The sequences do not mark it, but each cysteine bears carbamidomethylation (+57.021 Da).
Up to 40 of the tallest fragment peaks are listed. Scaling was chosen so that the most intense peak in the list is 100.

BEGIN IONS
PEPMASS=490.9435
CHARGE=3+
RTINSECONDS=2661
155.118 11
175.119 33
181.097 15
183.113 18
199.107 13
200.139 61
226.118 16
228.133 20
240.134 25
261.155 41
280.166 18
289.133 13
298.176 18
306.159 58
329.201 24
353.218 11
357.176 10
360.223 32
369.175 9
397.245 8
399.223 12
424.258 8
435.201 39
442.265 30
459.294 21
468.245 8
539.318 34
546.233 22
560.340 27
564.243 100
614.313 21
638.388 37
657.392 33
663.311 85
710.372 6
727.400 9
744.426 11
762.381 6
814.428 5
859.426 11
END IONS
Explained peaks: y2+ +NK at 261.155, y3+ +V at 360.223, y4+ +V at 459.294, y5+ +T at 560.340, y6+ +P at 657.392, y6++ at 329.201, y7+ +S at 744.426, b2+ +NL at 228.133, b3+ +E at 357.176, b5+ +KE at 614.313, b6+ +I at 727.400, b7+ +S at 814.428, y4-NH3+ at 442.265, b4-NH3+ at 468.245, b6-NH3+ at 710.372, a2+ at 200.139, int(ISP-H2O) at 280.166, int(ISP) at 298.176, int(PTVV) at 397.245, int(ISPT) at 399.223
Proposed peptide: NLEKEISPTVVNK
Estimated probability: 99%
Mods: none | Theoretical neutral mass: 1469.8090 Da | Explained intensity: 42% | Neutral mass: 1469.809 Da | Residues the ladder does not order: N1-L2, K4-E5, N12-K13

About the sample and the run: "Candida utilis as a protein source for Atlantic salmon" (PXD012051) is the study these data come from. The sample was prepared from Salmo salar. Sample conditions: material: blood plasma. Digestion enzyme: trypsin. For these measurements the instrument was Q Exactive.